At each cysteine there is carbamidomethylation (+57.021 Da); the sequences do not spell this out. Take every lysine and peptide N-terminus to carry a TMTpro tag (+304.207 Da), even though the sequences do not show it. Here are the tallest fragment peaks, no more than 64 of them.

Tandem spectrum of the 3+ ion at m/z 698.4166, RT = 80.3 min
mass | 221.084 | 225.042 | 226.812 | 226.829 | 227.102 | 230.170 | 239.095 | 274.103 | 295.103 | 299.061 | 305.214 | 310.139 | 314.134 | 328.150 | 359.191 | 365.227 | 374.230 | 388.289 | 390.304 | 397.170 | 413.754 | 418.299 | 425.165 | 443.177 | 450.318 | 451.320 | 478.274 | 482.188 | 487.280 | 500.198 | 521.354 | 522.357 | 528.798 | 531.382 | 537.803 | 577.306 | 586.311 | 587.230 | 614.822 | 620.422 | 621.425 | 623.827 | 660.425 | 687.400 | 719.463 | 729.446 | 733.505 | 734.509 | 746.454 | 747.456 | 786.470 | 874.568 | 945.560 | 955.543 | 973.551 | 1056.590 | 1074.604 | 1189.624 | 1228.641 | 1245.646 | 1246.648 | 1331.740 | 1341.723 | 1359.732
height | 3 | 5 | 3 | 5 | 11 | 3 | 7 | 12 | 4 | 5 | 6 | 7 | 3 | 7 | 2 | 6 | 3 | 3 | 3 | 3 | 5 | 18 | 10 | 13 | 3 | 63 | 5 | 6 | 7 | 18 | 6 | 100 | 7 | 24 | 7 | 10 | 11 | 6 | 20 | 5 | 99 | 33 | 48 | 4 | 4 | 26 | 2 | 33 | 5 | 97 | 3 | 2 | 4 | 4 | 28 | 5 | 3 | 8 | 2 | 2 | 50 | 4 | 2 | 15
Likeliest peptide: LIESPETDGLIVAK (secure, 99%)
Modified residues: only the fixed ones
Chemical formula: C82[13C]14H163N17[15N]4O29
Calculated monoisotopic mass: 2092.2277 Da
Mass error: +0.1 ppm
Share of listed intensity explained: 77%
Backbone bonds with an ion: 12 of 13
Source protein: Hydroxymethylbilane synthase (hemC, Q6MHU0)
Position in protein: 165-178
Species: Bdellovibrio bacteriovorus
Explained peaks: 451.320 y_1, 522.357 y_2, 621.425 y_3, 734.509 y_4, 418.299 b_1, 531.382 b_2, 660.425 b_3, 747.456 b_4, 973.551 b_6, 1074.604 b_7, 1189.624 b_8, 1246.648 b_9, 1359.732 b_10, 729.446 b_4-H2O, 955.543 b_6-H2O, 1056.590 b_7-H2O, 1228.641 b_9-H2O, 1341.723 b_10-H2O, 390.304 a_1, 719.463 a_4, 945.560 a_6, 1331.740 a_10, 227.102 internal PE, 274.103 internal TDG, 310.139 internal PET-H2O, 314.134 internal ESP, 328.150 internal PET, 443.177 internal ESPE, 500.198 internal PETDG, 305.214 cleaved tag

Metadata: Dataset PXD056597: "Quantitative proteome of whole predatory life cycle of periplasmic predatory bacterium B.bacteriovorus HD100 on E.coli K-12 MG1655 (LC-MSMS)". Species: Bdellovibrio bacteriovorus HD100. Sample details: strain: HD100 and K-12 MG1655; material: cell pellet; genotype: wild type; medium: Ca/HEPES buffer. The proteins were cleaved with trypsin. Measured on Orbitrap Fusion Lumos.